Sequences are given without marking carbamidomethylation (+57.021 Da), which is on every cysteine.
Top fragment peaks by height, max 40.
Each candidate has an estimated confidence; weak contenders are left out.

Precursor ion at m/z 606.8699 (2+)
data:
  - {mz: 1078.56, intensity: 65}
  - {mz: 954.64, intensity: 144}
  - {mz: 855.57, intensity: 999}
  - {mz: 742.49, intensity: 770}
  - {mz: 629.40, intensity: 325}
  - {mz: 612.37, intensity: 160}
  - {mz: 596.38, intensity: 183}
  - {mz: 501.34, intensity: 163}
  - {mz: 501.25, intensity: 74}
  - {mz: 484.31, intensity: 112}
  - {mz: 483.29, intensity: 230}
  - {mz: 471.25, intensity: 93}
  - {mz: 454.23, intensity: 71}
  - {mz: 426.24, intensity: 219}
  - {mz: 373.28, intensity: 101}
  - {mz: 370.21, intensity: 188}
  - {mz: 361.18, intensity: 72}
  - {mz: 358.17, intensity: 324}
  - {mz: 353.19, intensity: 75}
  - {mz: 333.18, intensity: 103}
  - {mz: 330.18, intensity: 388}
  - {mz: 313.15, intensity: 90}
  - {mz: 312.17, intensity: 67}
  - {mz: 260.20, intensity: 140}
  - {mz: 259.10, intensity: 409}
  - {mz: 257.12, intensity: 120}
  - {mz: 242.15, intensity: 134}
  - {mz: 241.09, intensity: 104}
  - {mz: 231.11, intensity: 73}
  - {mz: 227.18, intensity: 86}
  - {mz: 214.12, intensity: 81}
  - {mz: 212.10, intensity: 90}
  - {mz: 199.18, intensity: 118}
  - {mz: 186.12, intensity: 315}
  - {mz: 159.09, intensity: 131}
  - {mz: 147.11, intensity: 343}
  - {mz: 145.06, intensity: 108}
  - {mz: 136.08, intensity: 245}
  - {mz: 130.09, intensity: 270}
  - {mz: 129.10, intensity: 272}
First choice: GSNVLIQQLLK
Posterior probability: 99%
PTMs: none
Formula: C54H97N15O16
Theoretical neutral mass: 1211.7238 Da
Precursor mass error: +1.2 ppm
Bonds covered: 9 of 10
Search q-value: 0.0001
Observed mass: 1211.725 Da
Annotation: y1-18 129.10; y1-17 130.09; b2 145.06; y1 147.11; internal-NV-28 186.12; internal-LI-28 199.18; internal-NV 214.12; internal-LI 227.18; a3 231.11; b3-18 241.09; internal-IQ 242.15; internal-QQ 257.12; b3 259.10; y2 260.20; a4 330.18; b4 358.17; internal-IQQ 370.21; y3 373.28; b5-17 454.23; b5 471.25; internal-LIQQ 483.29; y4-17 484.31; y4 501.34; y5-17 612.37; y5 629.40; y6 742.49; y7 855.57; y8 954.64

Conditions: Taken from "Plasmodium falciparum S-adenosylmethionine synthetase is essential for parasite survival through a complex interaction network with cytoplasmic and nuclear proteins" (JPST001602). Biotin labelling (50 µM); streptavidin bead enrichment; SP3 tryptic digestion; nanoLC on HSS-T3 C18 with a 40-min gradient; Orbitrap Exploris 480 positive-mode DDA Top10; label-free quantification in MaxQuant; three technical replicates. Conditions of this sample: organism: Plasmodium falciparum; strain: NF54; extract: streptavidin pull-down of biotinylated proteins; method: nanoLC-MS/MS Orbitrap Exploris 480 DDA positive mode. Proteins were proteolysed with trypsin. Tandem mass spectra were obtained by HCD.